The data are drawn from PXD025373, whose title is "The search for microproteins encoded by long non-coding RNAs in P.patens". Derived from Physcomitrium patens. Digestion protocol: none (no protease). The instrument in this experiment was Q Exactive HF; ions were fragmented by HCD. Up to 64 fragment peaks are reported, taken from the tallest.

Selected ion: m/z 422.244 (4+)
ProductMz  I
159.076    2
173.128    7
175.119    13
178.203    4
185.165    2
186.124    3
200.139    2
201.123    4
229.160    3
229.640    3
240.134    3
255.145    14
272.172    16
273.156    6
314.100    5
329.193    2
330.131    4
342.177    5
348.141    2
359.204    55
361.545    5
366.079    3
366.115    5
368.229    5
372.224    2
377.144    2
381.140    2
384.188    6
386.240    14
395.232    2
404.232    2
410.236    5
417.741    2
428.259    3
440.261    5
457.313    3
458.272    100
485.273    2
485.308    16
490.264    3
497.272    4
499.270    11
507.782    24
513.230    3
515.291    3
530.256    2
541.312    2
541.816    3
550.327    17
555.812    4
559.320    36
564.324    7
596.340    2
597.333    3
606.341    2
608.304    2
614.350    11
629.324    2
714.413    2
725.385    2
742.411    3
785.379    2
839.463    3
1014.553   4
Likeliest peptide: SGKLVEKSANITVSPR
Certainty: confident, 99%
Alternatives: -
PTMs: none | Share of listed intensity explained: 76% | Bond coverage: 10 of 15 | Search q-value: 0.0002 | Stretches of unproven order: S1-K3, K7-N10
Annotated peaks:
175.12 y1 +R
272.17 y2 +P
359.20 y3 +S
458.27 y4 +V
229.64 y4²⁺
559.32 y5 +T
273.16 b3 +SGK
386.24 b4 +L
485.31 b5 +V
614.35 b6 +E
1014.55 b10
507.78 b10²⁺
564.32 b11²⁺ +I
410.24 b12³⁺ +T
342.18 y3-NH3
440.26 y4-H2O
541.31 y5-H2O
255.15 b3-H2O
368.23 b4-H2O
596.34 b6-H2O
499.27 b10-NH3²⁺
555.81 b11-NH3²⁺
606.34 b12-NH3²⁺
457.31 a5
417.74 precursor-H2O⁴⁺
159.08 int. SA
173.13 int. TV-CO
186.12 int. GK
201.12 int. TV